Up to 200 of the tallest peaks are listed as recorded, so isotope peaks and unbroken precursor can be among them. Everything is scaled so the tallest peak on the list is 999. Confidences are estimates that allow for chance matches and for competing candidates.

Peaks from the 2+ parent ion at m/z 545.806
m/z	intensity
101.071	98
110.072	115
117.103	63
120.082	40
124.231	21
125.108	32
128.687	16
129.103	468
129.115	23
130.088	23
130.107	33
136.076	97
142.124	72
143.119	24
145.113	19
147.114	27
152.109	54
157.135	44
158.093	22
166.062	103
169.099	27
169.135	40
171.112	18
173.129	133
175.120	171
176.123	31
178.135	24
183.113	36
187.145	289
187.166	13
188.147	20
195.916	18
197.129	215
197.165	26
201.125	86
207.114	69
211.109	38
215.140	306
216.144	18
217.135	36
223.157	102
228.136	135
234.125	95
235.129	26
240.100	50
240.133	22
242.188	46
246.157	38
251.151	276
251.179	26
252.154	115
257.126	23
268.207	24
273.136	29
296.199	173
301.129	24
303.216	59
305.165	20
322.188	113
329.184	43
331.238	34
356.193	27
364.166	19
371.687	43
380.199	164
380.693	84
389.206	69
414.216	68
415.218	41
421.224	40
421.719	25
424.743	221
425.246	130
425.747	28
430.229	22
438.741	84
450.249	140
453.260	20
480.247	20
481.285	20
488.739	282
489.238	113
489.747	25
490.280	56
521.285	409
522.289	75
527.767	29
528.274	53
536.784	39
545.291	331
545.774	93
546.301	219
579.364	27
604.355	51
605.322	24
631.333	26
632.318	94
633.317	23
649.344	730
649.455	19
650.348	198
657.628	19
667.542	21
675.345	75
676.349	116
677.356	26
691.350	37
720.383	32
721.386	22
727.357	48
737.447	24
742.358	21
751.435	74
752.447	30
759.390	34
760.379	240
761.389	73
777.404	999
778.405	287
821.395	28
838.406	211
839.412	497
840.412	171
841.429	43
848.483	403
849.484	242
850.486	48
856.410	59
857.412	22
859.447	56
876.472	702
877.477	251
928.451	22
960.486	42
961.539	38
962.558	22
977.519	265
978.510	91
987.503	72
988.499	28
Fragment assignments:
mz,ion
101.071,immonium Q
120.082,immonium F
129.115,immonium R
158.093,y1-17
173.129,int TV-28
175.120,y1
176.123,y1 iso1
183.113,int TV-18
187.145,a2
188.147,a2 iso1
197.129,b2-18
201.125,int TV
215.140,b2
216.144,b2 iso1
228.136,int VQ
257.126,int QQ
296.199,b3-18
305.165,y2-17
322.188,y2
329.184,int TVQ
356.193,int VQQ
380.693,y6-17^2
389.206,y6^2
430.229,y7-17^2
438.741,y7^2
450.249,y3
521.285,y4
522.289,y4 iso1
632.318,y5-17
633.317,y5-17 iso1
649.344,y5
650.348,y5 iso1
760.379,y6-17
761.389,y6-17 iso1
777.404,y6
778.405,y6 iso1
859.447,y7-17
876.472,y7
877.477,y7 iso1
960.486,y8-17
977.519,y8
Possible peptides:
  LTVQQAQFR 99%
Modifications: none | Calculated mass: 1089.5931 Da | Bond coverage: 8 of 8 | Source protein: TolC family protein (C3Y92_01715, A0A4P6HH02) | Position in protein: 487-495

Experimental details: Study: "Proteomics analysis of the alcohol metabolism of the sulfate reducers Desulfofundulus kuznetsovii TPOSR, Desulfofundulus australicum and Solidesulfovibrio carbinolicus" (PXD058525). Experimental condition: material: cells; genotype: wild type; treatment: electron donor: methanol; dose: 20 mM; medium: sulfate basal medium with cobalt and vitamin B12; time: mid-exponential phase. The proteins underwent trypsin digestion. The mass spectrometer used was Orbitrap Exploris 480, with HCD as the fragmentation method.